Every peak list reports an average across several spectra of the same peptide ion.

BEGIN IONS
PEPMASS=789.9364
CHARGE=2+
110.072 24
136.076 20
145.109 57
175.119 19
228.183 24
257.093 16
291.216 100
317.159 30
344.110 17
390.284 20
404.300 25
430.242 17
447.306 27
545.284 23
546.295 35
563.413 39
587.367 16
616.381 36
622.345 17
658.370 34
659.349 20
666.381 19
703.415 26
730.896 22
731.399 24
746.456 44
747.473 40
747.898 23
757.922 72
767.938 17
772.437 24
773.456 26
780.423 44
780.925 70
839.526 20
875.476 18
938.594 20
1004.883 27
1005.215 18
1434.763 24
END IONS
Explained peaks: 175.119 is y1 +R, 622.345 is y6, 780.925 is p-H2O^2+, 110.072 is imm H, 145.109 is whole tag
Plausible peptides: {"[iTRAQ4plex]-AGNNMLLVGVHGPR": "60%"}

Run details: Sample from Plasmodium falciparum. Fragmentation by HCD.